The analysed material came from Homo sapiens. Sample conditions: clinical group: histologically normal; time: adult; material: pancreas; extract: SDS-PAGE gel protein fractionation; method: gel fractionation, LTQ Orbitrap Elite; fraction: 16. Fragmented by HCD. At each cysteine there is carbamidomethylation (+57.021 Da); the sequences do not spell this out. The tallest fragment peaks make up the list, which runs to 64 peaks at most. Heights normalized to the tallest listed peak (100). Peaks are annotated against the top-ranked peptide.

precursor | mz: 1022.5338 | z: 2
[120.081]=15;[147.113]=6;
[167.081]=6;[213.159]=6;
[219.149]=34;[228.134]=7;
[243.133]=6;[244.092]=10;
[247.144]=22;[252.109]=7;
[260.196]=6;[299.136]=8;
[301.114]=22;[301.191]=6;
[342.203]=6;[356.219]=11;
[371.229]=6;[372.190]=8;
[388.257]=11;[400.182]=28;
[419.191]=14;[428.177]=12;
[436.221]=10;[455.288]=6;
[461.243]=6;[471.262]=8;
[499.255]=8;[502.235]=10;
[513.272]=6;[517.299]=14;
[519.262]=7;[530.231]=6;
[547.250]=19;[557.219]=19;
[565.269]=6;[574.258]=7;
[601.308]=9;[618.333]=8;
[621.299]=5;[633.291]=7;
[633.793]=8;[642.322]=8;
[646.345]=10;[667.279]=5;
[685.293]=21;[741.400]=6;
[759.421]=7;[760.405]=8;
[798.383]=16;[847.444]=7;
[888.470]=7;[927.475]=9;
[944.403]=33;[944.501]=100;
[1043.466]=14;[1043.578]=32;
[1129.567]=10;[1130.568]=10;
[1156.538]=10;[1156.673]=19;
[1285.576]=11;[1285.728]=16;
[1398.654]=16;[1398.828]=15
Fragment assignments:
| m/z | ion |
|---|---|
| 147.113 | y1 |
| 260.196 | y2 |
| 388.257 | y3 |
| 517.299 | y4 |
| 646.345 | y5 |
| 247.144 | b2 |
| 419.191 | b4 |
| 547.250 | b5 |
| 371.229 | y3-NH3 |
| 513.272 | y9-H2O^2+ |
| 741.400 | b7-H2O |
| 219.149 | a2 |
| 299.136 | int. PSN |
| 301.114 | int. GDQ |
| 342.203 | int. VLE |
| 356.219 | int. LEI |
| 400.182 | int. VGDQ |
| 428.177 | int. PSNE |
| 455.288 | int. VLEI |
| 557.219 | int. PSNEE |
| 120.081 | imm F |
Top hit: FVGDQVLEIVPSNEEQIK
Match confidence: probable
Mods: none; Molecular formula: C91H146N22O31; Monoisotopic mass: 2043.0524 Da; Backbone bonds with an ion: 8 of 17; Protein: Carboxypeptidase A2 (CPA2, P48052); Species: Homo sapiens; Precursor neutral mass: 2043.053 Da